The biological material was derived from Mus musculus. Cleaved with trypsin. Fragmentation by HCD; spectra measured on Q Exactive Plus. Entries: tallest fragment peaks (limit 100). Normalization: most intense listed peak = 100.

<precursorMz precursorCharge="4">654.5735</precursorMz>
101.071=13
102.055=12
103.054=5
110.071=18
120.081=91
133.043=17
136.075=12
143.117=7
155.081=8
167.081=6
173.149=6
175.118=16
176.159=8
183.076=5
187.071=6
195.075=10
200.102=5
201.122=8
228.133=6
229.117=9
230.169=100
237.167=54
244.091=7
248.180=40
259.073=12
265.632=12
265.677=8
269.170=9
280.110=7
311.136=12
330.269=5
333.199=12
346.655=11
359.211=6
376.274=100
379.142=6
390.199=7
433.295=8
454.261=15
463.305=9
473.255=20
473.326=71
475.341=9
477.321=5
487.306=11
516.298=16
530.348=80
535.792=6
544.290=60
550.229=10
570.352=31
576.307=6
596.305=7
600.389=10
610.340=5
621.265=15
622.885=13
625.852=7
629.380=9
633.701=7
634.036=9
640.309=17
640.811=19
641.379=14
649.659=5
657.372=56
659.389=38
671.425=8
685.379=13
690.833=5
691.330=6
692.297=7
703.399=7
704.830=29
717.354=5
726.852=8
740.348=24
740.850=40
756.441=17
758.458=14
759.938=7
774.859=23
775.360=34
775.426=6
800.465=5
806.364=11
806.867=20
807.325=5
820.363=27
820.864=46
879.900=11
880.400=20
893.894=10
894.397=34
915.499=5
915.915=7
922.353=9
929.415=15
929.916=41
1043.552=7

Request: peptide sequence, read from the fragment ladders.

The precursor has m/z 654.5735 and charge 4+, which gives a neutral mass of 2614.265 Da.

Beginning at water plus a proton (19.018), read the y ions from the C-terminus:
y1 376.274: +357.256 = K(+229.16)
y2 473.326: +97.052 = P
y3 530.348: +57.022 = G
y4 659.389: +129.041 = E
y5 758.458: +99.069 = V
Subtracting the last y ion from MH+: 1856.81 = residues left unassigned

b series | from N-terminus | start H+ (1.007):
b1 390.199: +389.192 = C(+57.02) with the terminal +229.16
b2 550.229: +160.030 = C(+57.02)
b3 621.265: +71.036 = A
b4 692.297: +71.032 = A
b5 807.325: +115.028 = D
b6 922.353: +115.028 = D

b 922.353 plus y 758.458 differs from the neutral mass plus two protons by 935.47 = residues left unassigned

These steps get as far as (tmt)-C(cam)C(cam)AADD<gap 935.47>VEGPK(tmt), leaving the gaps open.

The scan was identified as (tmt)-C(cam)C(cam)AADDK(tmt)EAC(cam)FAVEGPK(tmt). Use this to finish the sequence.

935.47: K(tmt)EAC(cam)FA, 935.474 by calculation
Its calculated mass is 2614.280 Da, and the precursor gives 2614.265.

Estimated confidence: almost certain, 99%
Fragment matches: imm E (102.055); imm F (120.081); imm C(cam) (133.043); whole tag (230.169); y2 2+ (237.167); y3 2+ (265.677); y1 (376.274); internal AC(cam)F (379.142); b1 (390.199); y2 (473.326); y3 (530.348); b2 (550.229); b3 (621.265); b7 2+ (640.309); b7 2+ isotope (640.811); y4-H2O (641.379); y4 (659.389); b4 (692.297); b8 2+ (704.830); internal DDK(tmt)E (717.354); b9 2+ (740.348); b9 2+ isotope (740.850); y5 (758.458); b5 (807.325); b10 2+ (820.363); b10 2+ isotope (820.864); b11 2+ (893.894); b6 (922.353); b12 2+ (929.415)